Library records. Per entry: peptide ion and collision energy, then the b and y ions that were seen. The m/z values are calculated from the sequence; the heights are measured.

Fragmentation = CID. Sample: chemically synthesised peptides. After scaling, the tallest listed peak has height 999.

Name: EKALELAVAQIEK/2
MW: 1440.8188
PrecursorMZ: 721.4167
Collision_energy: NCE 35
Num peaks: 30
258.1448 136 b(2)
276.1554 57 y(2)
329.1819 137 b(3)
378.2185 3 b(7)++
379.7240 3 y(7)++
389.2395 122 y(3)
436.2660 6 y(8)++
442.2660 117 b(4)
463.2713 1 b(9)++
517.2980 274 y(4)
527.3006 8 b(10)++
557.3293 3 y(10)++
571.3086 128 b(5)
588.3351 660 y(5)
648.3639 65 b(12)++
656.8954 215 y(12)++
684.3926 159 b(6)
687.4036 559 y(6)
755.4298 133 b(7)
758.4407 899 y(7)
854.4982 244 b(8)
871.5247 999 y(8)
925.5353 196 b(9)
1000.5673 797 y(9)
1053.5939 117 b(10)
1113.6514 452 y(10)
1166.6780 106 b(11)
1184.6885 685 y(11)
1295.7206 118 b(12)
1312.7834 2 y(12)

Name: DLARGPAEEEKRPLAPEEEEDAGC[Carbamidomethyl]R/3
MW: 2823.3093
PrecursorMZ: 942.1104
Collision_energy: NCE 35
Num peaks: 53
300.1554 4 b(3)
335.1496 6 y(2)
341.1876 9 b(7)++
354.1425 12 y(6)++
392.1711 10 y(3)
456.2565 65 b(4)
463.2082 627 y(4)
470.2302 1 b(9)++
513.2780 21 b(5)
578.2351 72 y(5)
596.2328 18 y(10)++
598.7990 3 b(11)++
610.3307 15 b(6)
631.7513 6 y(11)++
676.8495 123 b(12)++
681.3679 31 b(7)
688.2933 3 y(12)++
707.2777 58 y(6)
725.3759 4 b(13)++
736.8198 6 y(13)++
781.9179 19 b(14)++
810.4105 169 b(8)
814.8703 67 y(14)++
817.4365 81 b(15)++
836.3203 103 y(7)
878.9178 999 y(15)++
930.4841 108 b(17)++
965.3629 73 y(8)
995.0054 117 b(18)++
1007.9604 154 y(17)++
1059.5267 118 b(19)++
1068.4956 425 b(10)
1072.4817 13 y(18)++
1094.4055 11 y(9)
1108.0002 20 y(19)++
1156.5266 95 y(20)++
1185.0374 328 y(21)++
1191.4583 172 y(10)
1196.5906 45 b(11)
1217.0801 38 b(22)++
1245.5908 53 b(23)++
1262.4954 54 y(11)
1298.6064 1 y(23)++
1352.6917 8 b(12)
1375.5795 8 y(12)
1449.7445 1 b(13)
1472.6322 179 y(13)
1562.8285 1 b(14)
1628.7333 1 y(14)
1633.8656 1 b(15)
1730.9185 1 b(16)
1756.8282 1 y(15)
1859.9611 1 b(17)

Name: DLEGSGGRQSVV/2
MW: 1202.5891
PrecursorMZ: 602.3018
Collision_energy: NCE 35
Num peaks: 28
217.1547 17 y(2)
229.1183 42 b(2)
304.1867 7 y(3)
323.1876 1 y(6)++
351.6983 1 y(7)++
358.1609 47 b(3)
395.2143 1 y(8)++
415.1823 29 b(4)
423.7250 3 y(9)++
432.2453 27 y(4)
450.7121 16 b(9)++
488.2463 111 y(10)++
494.2281 94 b(10)++
502.2144 37 b(5)
543.7623 999 b(11)++
559.2358 16 b(6)
588.3464 11 y(5)
616.2573 4 b(7)
645.3679 28 y(6)
702.3893 93 y(7)
772.3584 54 b(8)
789.4213 35 y(8)
846.4428 140 y(9)
900.4170 44 b(9)
975.4854 30 y(10)
987.4490 85 b(10)
1086.5175 26 b(11)
1088.5695 2 y(11)

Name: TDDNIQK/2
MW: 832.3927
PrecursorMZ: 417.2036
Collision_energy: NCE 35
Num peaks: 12
147.1128 228 y(1)
217.0819 357 b(2)
275.1714 121 y(2)
309.1663 46 y(5)++
332.1089 97 b(3)
388.2554 312 y(3)
446.1518 109 b(4)
502.2984 215 y(4)
559.2358 192 b(5)
617.3253 999 y(5)
687.2944 233 b(6)
732.3522 180 y(6)

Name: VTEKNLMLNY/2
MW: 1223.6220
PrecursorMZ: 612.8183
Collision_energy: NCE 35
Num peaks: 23
182.0812 77 y(1)
201.1234 59 b(2)
296.1241 480 y(2)
330.1660 31 b(3)
343.1976 14 b(6)++
409.2082 319 y(3)
448.2390 26 y(7)++
458.2609 78 b(4)
465.2599 178 b(8)++
512.7603 85 y(8)++
522.2813 826 b(9)++
540.2487 289 y(4)
563.2841 85 y(9)++
572.3038 73 b(5)
653.3327 53 y(5)
685.3879 336 b(6)
767.3756 56 y(6)
816.4284 693 b(7)
895.4706 86 y(7)
929.5125 999 b(8)
1024.5132 181 y(8)
1043.5554 210 b(9)
1125.5609 17 y(9)

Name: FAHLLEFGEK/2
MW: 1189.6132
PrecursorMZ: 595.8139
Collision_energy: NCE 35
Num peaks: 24
219.1128 7 b(2)
276.1554 3 y(2)
305.1476 1 y(5)++
333.1768 21 y(3)
356.1717 145 b(3)
356.1949 145 b(6)++
418.2316 1 y(7)++
429.7291 1 b(7)++
458.2398 1 b(8)++
469.2558 89 b(4)
480.2453 106 y(4)
486.7611 999 y(8)++
522.2797 65 y(9)++
522.7611 23 b(9)++
582.3398 60 b(5)
609.2878 83 y(5)
711.3824 71 b(6)
722.3719 287 y(6)
835.4560 263 y(7)
858.4509 21 b(7)
915.4723 9 b(8)
972.5149 57 y(8)
1043.5520 5 y(9)
1044.5149 34 b(9)

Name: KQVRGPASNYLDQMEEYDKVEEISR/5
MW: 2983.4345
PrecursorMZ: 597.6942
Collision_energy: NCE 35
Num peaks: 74
175.1190 14 y(1)
188.1212 3 y(3)++
252.6425 6 y(4)++
257.1608 4 b(2)
262.1510 40 y(2)
275.4961 2 b(8)+++
285.1795 5 b(5)++
287.4994 6 y(7)+++
313.5104 10 b(9)+++
317.1638 19 y(5)++
325.8417 19 y(8)+++
356.2292 16 b(3)
366.6980 9 y(6)++
369.2245 16 b(7)++
375.2350 57 y(3)
380.1961 13 y(9)+++
405.5595 51 b(11)+++
412.7405 11 b(8)++
423.2103 14 y(10)+++
430.7455 16 y(7)++
443.9019 97 b(12)+++
466.2245 61 y(11)+++
469.7620 91 b(9)++
486.5880 120 b(13)+++
488.2589 86 y(8)++
504.2776 140 y(4)
530.2682 79 b(14)+++
551.2936 610 b(10)++
552.5909 222 y(13)+++
569.7906 285 y(9)++
573.2824 162 b(15)+++
590.9332 9 y(14)+++
607.8356 334 b(11)++
616.2966 51 b(16)+++
628.6279 45 y(15)+++
633.3203 102 y(5)
634.3119 598 y(10)++
665.3491 260 b(12)++
666.4045 90 b(6)
698.8332 999 y(11)++
729.3784 904 b(13)++
732.3887 37 y(6)
737.4417 42 b(7)
751.6917 165 b(19)+++
764.3534 395 y(12)++
773.6863 34 y(19)+++
784.7145 134 b(20)+++
794.8987 157 b(14)++
824.4737 14 b(8)
827.7287 26 b(21)+++
828.3827 122 y(13)++
859.4200 74 b(15)++
860.4836 34 y(7)
870.7429 64 b(22)+++
885.8962 246 y(14)++
908.4376 9 b(23)+++
923.9412 17 b(16)++
937.4482 6 b(24)+++
938.5167 6 b(9)
942.4382 19 y(15)++
975.5106 6 y(8)
1005.4729 11 b(17)++
1062.9863 20 b(18)++
1101.5800 1 b(10)
1124.5073 2 y(18)++
1127.0338 2 b(19)++
1138.5739 2 y(9)
1160.0259 1 y(19)++
1208.5522 1 y(20)++
1214.6641 1 b(11)
1267.6165 1 y(10)
1329.6909 1 b(12)
1396.6591 1 y(11)
1457.7495 1 b(13)

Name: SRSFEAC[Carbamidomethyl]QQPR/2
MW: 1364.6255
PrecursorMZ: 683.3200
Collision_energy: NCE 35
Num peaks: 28
244.1404 92 b(2)
272.1717 194 y(2)
304.1454 5 b(5)++
331.1725 41 b(3)
339.6639 9 b(6)++
344.6634 3 y(5)++
380.1819 13 y(6)++
400.2303 87 y(3)
419.6793 19 b(7)++
478.2408 69 b(4)
483.7085 24 b(8)++
518.2375 7 y(8)++
528.2889 132 y(4)
547.7378 33 b(9)++
561.7535 16 y(9)++
596.2642 12 b(10)++
607.2834 687 b(5)
639.8040 77 y(10)++
678.3206 54 b(6)
688.3195 85 y(5)
759.3566 999 y(6)
838.3512 114 b(7)
888.3992 292 y(7)
966.4098 217 b(8)
1035.4677 250 y(8)
1094.4684 605 b(9)
1122.4996 586 y(9)
1191.5211 67 b(10)

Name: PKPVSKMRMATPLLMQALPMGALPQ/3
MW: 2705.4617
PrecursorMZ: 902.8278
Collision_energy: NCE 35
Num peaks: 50
255.1577 1 b(5)++
323.2078 1 b(3)
357.2133 22 y(3)
422.2762 2 b(4)
428.2504 1 y(4)
462.7760 3 b(8)++
485.2718 3 y(5)
509.3082 1 b(5)
528.2963 2 b(9)++
563.8148 9 b(10)++
614.3387 30 b(11)++
616.3123 3 y(6)
637.4032 3 b(6)
713.3651 114 y(7)
719.4071 19 b(13)++
768.4437 9 b(7)
775.9491 30 b(14)++
826.4492 24 y(8)
841.4694 71 b(15)++
905.4987 1 b(16)++
924.5447 4 b(8)
941.0172 63 b(17)++
997.5592 393 b(18)++
1025.5448 17 y(10)
1035.5402 6 y(19)++
1046.0856 14 b(19)++
1055.5852 5 b(9)
1099.5876 5 y(20)++
1111.6058 57 b(20)++
1126.6223 9 b(10)
1140.1166 12 b(21)++
1156.5853 16 y(11)
1175.6351 205 b(22)++
1192.6379 5 y(22)++
1227.6700 7 b(11)
1232.1771 999 b(23)++
1241.1643 181 y(23)++
1269.6694 3 y(12)
1280.7036 4 b(24)++
1324.7228 1 b(12)
1382.7534 1 y(13)
1437.8069 1 b(13)
1479.8062 10 y(14)
1550.8910 2 b(14)
1580.8539 2 y(15)
1681.9314 1 b(15)
1782.9315 1 y(17)
1809.9900 1 b(16)
1881.0271 1 b(17)
1994.1112 1 b(18)

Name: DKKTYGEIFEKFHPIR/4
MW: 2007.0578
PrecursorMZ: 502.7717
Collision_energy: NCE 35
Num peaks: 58
158.4288 38 b(4)+++
175.1190 221 y(1)
193.1315 115 y(3)++
237.1396 60 b(4)++
244.1292 76 b(2)
261.6610 96 y(4)++
266.4975 34 y(6)+++
288.2030 198 y(2)
309.5117 30 y(7)+++
312.4993 51 b(8)+++
318.6712 51 b(5)++
335.1952 106 y(5)++
347.1819 23 b(6)++
358.5345 517 y(8)+++
361.5221 54 b(9)+++
372.2242 92 b(3)
385.2558 702 y(3)
396.2292 533 y(9)+++
399.2427 317 y(6)++
404.5363 219 b(10)+++
411.7032 128 b(7)++
439.2434 138 y(10)+++
447.2346 65 b(11)+++
458.2506 355 y(11)+++
468.2453 266 b(8)++
473.2718 205 b(4)
496.2574 50 b(12)+++
512.6050 49 y(12)+++
522.3147 283 y(4)
537.2982 999 y(8)++
541.7795 125 b(9)++
541.9437 125 b(13)+++
546.2876 377 y(13)+++
574.2946 157 b(14)+++
593.8402 748 y(9)++
606.3008 91 b(10)++
631.6842 212 y(15)+++
636.3351 117 b(5)
658.3615 182 y(10)++
669.3831 304 y(5)
670.3483 176 b(11)++
686.8723 196 y(11)++
693.3566 60 b(6)
743.8824 49 b(12)++
768.4039 86 y(12)++
797.4781 55 y(6)
812.4119 124 b(13)++
818.9277 142 y(13)++
822.3992 153 b(7)
882.9752 10 y(14)++
917.4803 13 b(15)++
926.5207 20 y(7)
935.4833 43 b(8)
1073.5891 6 y(8)
1082.5516 5 b(9)
1186.6731 1 y(9)
1211.5942 9 b(10)
1372.7372 1 y(11)

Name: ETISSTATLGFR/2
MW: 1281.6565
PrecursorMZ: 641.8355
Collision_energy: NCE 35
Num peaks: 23
231.0975 21 b(2)
322.1874 181 y(2)
344.1816 51 b(3)
379.2088 679 y(3)
383.2163 31 y(7)++
431.2137 51 b(4)
470.2484 999 y(9)++
492.2929 265 y(4)
518.2457 38 b(5)
526.7904 98 y(10)++
577.3142 60 y(11)++
593.3406 429 y(5)
664.3777 324 y(6)
690.3304 40 b(7)
765.4254 274 y(7)
791.3781 28 b(8)
852.4574 256 y(8)
904.4622 100 b(9)
939.4894 390 y(9)
961.4836 69 b(10)
1052.5735 91 y(10)
1108.5521 16 b(11)
1153.6212 14 y(11)